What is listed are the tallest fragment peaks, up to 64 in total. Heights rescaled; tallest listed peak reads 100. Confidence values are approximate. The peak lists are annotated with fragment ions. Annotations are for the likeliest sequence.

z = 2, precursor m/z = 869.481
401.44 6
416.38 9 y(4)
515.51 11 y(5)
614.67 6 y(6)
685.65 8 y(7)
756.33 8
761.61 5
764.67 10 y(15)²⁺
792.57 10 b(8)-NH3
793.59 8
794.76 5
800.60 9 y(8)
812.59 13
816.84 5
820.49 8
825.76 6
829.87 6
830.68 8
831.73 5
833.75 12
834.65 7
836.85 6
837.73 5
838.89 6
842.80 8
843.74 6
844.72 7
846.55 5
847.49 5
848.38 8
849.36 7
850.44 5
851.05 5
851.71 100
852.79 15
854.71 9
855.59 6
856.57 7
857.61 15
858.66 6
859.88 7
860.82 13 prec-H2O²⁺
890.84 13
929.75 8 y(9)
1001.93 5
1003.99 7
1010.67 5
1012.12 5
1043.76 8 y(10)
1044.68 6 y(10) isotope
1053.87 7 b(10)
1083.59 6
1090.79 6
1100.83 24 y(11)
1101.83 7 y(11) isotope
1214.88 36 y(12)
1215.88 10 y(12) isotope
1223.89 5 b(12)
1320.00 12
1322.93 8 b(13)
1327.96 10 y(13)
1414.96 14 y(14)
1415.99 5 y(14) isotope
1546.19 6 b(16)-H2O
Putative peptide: PILSLNGNEDAVVGALR - almost certain, 99%
Modified residues: none; Formula: C75H128N22O25; Theoretical neutral mass: 1736.9421 Da; Explained intensity: 37%; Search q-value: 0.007

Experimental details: The analysed material came from Selaginella moellendorffii. Recorded for this sample: run type: fraction series; material: green tissue; extract: native protein extract, size exclusion chromatography; fraction: SEC fraction 20. The protease here was trypsin. The mass spectrometer was Orbitrap Fusion Lumos. MS2 resolution: low (0.5 m/z tolerance).